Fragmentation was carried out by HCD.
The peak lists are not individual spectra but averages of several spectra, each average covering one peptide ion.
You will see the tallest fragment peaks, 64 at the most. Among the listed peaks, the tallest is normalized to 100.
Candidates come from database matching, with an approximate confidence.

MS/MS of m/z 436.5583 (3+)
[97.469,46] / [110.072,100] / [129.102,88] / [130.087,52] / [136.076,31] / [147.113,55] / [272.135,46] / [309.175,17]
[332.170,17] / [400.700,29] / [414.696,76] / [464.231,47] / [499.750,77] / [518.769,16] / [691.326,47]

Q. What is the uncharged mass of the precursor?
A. 1306.653 Da; that is (m/z − 1.00728) times 3.

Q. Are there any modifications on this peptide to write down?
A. None.

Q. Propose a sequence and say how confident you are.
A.
1. RDPQGHHVAYK (99%)

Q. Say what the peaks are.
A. y1 +K 147.113, y5²⁺ 309.175, y9²⁺ 518.769, b2 +RD 272.135, b6 691.326, b7²⁺ +H 414.696, b8²⁺ +V 464.231, b9²⁺ +A 499.750, y1-H2O 129.102, y1-NH3 130.087, H immonium 110.072, Y immonium 136.076

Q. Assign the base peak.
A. The ion H immonium gives the peak at m/z 110.072; it corresponds to the immonium ion of histidine.